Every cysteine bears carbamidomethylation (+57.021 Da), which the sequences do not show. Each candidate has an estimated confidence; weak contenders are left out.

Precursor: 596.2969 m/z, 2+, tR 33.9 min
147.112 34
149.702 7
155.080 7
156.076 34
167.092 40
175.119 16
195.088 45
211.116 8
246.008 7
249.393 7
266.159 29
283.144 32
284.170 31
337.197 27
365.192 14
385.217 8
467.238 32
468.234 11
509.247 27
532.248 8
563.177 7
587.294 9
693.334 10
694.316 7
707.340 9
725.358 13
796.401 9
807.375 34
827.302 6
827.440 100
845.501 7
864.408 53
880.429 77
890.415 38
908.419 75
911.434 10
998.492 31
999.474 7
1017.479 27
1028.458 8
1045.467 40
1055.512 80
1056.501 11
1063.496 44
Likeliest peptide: FYRPENTHK (prob. 0.99)
Calculated mass: 1190.5833 Da
Error: -3.4 ppm
Cleavages seen: 5 of 8
Residues whose order the peaks leave open: F1-R3, P4-E5
Explained peaks: 147.11 y1; 266.16 y2-H2O; 283.14 a2; 284.17 y2; 385.22 y3; 467.24 b3; 587.29 p-H2O 2+; 693.33 b5; 707.34 y6-H2O; 725.36 y6; 807.38 b6; 880.43 a7; 890.42 b7-H2O; 908.42 b7; 1017.48 a8; 1028.46 b8-NH3; 1045.47 b8

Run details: The sample was prepared from Homo sapiens. The sample: material: primary meningeal cells; extract: tryptic digest, total proteome. Digestion of the proteins employed trypsin. Acquisition instrument: Q Exactive HF.